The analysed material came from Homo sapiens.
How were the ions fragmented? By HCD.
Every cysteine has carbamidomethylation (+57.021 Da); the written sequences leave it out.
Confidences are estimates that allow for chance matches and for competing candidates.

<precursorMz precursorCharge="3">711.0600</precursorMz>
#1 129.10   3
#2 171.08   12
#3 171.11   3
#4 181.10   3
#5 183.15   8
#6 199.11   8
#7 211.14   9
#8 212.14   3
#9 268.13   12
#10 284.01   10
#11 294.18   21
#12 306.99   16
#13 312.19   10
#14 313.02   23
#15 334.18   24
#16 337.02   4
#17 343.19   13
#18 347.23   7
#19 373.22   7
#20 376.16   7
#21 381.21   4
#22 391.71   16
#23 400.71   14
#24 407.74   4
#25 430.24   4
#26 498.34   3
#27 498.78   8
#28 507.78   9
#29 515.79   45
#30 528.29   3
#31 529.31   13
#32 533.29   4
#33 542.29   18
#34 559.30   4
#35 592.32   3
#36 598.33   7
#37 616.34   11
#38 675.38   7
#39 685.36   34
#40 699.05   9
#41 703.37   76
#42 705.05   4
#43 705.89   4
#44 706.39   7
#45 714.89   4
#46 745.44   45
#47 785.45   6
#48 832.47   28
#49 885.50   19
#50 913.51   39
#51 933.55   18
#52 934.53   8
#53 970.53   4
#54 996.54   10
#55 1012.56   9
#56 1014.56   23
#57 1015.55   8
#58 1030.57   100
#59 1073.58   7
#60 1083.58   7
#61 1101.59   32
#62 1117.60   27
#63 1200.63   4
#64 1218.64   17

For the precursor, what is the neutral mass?
The expression (m/z − 1.00728) × 3 evaluates to 2130.158 Da.

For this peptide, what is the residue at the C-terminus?
Lysine (K)

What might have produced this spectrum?
RTATVSSPLTSPTSPSTLSLK (confidence 99%)

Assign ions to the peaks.
y1-H2O: 129.10
int PT-CO: 171.11
int PT-H2O: 181.10
int PL-CO: 183.15
int PT: 199.11
int PL: 211.14
int PLT-H2O: 294.18
int PLT: 312.19
b7-H2O++: 343.19
y3: 347.23
y7++: 373.22
b8-H2O++: 391.71
b8++: 400.71
y8-H2O++: 407.74
b4: 430.24
b10-H2O++: 498.78
b10++: 507.78
y10++: 515.79
b5: 529.31
b11-H2O++: 542.29
y11++: 559.30
b6-H2O: 598.33
b6: 616.34
a7: 675.38
b7-H2O: 685.36
b7: 703.37
p-H2O+++: 705.05
y14-H2O++: 705.89
y14-NH3++: 706.39
y14++: 714.89
y7: 745.44
y8: 832.47
b9: 913.51
b10-H2O: 996.54
y10-H2O: 1012.56
b10: 1014.56
y10: 1030.57
b11-H2O: 1083.58
b11: 1101.59
y11: 1117.60
y12-H2O: 1200.63
y12: 1218.64

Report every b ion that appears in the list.
b4, b5, b6, b7, b8, b9, b10 and b11.